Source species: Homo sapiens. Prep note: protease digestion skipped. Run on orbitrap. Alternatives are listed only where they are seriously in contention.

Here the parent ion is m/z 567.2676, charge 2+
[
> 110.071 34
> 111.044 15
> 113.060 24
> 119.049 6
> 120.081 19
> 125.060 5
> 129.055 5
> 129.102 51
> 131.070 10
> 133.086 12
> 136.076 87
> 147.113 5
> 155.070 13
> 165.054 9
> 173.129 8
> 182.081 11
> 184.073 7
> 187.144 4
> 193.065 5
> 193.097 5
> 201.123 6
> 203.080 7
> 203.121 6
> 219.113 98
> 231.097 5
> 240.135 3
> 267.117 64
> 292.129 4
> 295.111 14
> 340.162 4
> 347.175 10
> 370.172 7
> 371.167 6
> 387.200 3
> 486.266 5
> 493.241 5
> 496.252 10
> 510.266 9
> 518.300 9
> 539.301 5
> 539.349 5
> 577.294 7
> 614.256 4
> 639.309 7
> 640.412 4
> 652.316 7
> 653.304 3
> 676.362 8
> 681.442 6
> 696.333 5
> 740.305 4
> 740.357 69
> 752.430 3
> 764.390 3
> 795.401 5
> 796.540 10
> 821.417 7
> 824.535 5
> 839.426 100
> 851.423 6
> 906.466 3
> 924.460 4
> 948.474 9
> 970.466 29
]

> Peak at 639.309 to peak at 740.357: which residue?
Measured gap 101.048 versus residue mass 101.048: a match to threonine (T).

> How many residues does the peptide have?
A total of 9 residues.

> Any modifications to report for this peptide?
None to report.

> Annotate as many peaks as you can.
182.081 y1 | 510.266 y4 | 639.309 y5 | 740.357 y6 | 839.426 y7 | 970.466 y8 | 295.111 b2 | 493.241 y4-NH3 | 821.417 y7-H2O | 267.117 a2 | 173.129 internal VT-CO | 201.123 internal VT | 231.097 internal TE | 387.200 internal TER | 486.266 internal VTER | 136.076 imm. Y

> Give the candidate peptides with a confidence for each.
YMVTERATY (99%)

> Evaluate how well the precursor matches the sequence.
Error -1.5 ppm vs. calculated m/z 567.2684.

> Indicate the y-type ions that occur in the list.
y1, y4, y5, y6, y7 and y8.

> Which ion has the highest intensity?
Peak m/z 839.426 -> y7: the last 7 residues (VTERATY), charge 1+.